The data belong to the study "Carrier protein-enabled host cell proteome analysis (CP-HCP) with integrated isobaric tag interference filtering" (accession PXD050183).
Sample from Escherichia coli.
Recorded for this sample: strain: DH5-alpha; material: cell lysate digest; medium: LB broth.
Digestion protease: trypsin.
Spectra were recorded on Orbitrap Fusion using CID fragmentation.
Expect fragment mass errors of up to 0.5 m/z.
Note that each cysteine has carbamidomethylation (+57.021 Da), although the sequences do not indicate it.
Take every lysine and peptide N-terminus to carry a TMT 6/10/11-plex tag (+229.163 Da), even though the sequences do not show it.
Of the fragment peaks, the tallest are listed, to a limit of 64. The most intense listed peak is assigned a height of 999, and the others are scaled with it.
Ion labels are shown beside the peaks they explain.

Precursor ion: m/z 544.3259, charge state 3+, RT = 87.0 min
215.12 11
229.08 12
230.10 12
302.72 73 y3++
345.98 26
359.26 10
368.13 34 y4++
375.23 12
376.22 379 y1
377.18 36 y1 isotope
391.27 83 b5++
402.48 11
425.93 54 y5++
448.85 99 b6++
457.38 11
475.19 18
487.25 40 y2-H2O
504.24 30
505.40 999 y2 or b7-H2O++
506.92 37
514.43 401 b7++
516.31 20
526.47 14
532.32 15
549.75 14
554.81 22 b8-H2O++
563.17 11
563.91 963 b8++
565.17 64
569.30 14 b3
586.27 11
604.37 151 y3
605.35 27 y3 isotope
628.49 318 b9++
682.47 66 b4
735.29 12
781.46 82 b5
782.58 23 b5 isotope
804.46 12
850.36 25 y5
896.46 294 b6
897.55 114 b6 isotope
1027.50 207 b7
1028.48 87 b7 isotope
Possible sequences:
1. PLELVDMVEK (99%)
Modified residues: only the fixed ones; Calculated mass: 1629.9417 Da; Precursor error: +8.7 ppm; Matched intensity: 93%; From protein: Small ribosomal subunit protein uS9 (rpsI, P0A7X5); Taxon: Escherichia coli; Peptide ends: one end was not made by the enzyme; Residues whose order the peaks leave open: P1-E3